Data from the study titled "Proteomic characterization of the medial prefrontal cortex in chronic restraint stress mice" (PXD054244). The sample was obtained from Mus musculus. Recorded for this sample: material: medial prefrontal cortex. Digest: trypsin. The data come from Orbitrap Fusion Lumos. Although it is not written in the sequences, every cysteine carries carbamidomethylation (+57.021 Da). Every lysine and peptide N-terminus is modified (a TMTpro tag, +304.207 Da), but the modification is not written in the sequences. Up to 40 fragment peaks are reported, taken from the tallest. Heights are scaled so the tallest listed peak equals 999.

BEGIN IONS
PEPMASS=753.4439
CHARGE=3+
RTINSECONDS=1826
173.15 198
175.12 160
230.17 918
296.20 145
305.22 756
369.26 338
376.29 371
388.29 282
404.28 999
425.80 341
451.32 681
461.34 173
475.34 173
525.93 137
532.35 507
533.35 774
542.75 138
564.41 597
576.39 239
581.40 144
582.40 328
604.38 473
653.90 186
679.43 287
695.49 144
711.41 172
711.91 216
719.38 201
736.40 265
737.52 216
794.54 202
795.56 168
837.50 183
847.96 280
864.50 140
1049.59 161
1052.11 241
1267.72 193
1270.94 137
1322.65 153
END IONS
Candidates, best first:
1. KLVNQDDSADLK: 0.99
Modified residues: only the fixed ones
Monoisotopic mass: 2257.3099 Da
Error: -0.0 ppm
Share of listed intensity explained: 36%
Cleavages seen: 8 of 11
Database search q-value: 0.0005
Protein's organism: Mus musculus
Neutral mass: 2257.310 Da
Residues whose order the peaks leave open: N4-D6, S8-A9
Ion assignments:
305.22	whole tag
369.26	b1²⁺
425.80	b2²⁺
451.32	y1
475.34	b3²⁺
564.41	y2
653.90	b6²⁺
679.43	y3
711.41	b7²⁺
711.91	b7²⁺+i
737.52	b1
837.50	y5
847.96	b10²⁺